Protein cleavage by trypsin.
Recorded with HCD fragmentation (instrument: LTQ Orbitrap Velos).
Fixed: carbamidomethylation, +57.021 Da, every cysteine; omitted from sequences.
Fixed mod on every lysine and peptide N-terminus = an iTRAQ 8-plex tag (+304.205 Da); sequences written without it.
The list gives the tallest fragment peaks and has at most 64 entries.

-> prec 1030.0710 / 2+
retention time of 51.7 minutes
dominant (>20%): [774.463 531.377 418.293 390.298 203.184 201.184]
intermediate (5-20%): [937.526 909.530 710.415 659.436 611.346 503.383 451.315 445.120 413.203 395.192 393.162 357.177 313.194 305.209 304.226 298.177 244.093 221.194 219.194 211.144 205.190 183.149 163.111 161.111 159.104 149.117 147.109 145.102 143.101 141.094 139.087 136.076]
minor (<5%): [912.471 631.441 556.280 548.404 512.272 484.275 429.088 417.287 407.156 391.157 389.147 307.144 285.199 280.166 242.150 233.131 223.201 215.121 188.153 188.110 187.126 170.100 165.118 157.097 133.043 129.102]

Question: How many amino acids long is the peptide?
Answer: 12 residues in total.

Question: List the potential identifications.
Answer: LLQDYPISDVCK (0.99)

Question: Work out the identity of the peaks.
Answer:
immonium C(cam) 133.043
immonium Y 136.076
int(PIS-H2O) 280.166
int(PIS) 298.177
whole tag 305.209
int(LQD) 357.177
a1+ 390.298
int(QDY) 407.156
int(PISD) 413.203
b1+ 418.293
y1+ 451.315
a2+ 503.383
int(PISDV) 512.272
b2+ 531.377
y2+ 611.346
a3+ 631.441
b3+ 659.436
y3+ 710.415
b4+ 774.463
a5+ 909.530
y5+ 912.471
b5+ 937.526